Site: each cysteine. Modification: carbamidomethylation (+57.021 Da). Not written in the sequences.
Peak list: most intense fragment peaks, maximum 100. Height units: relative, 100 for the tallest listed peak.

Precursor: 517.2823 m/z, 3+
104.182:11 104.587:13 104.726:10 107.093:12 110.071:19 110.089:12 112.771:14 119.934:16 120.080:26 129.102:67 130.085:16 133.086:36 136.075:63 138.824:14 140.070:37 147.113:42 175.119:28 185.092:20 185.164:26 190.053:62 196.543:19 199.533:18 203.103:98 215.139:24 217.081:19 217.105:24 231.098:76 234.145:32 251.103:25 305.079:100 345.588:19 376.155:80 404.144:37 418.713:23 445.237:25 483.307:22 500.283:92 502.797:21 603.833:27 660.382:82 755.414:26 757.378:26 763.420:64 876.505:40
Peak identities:
147.113,y1
234.145,y2
763.420,y7
876.505,y8
603.833,y11++
660.382,y12++
231.098,b2
129.102,y1-H2O
130.085,y1-NH3
215.139,y4-NH3++
203.103,a2
Interpretation: TEISDKITSELVSK [near certain, 99%]
Monoisotopic mass: 1548.8247 Da
Error: +0.3 ppm
Matched intensity: 36%
Cleavages seen: 6 of 13
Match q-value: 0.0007
From protein: Cytoskeleton-associated protein 5 (CKAP5, Q14008)
Organism: Homo sapiens
Neutral mass: 1548.825 Da
Residues the ladder does not order: T1-E2, S4-K6, T8-V12

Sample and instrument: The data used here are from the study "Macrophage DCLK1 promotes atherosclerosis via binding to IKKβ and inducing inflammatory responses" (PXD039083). This sample is of Homo sapiens origin. Experimental condition: strain: HEK293T; material: cell lysate immunoprecipitate; genotype: Flag-DCLK1 overexpression; extract: co-immunoprecipitation. Protease used: trypsin. Instrument used: Q Exactive Plus. Fragmentation used: HCD.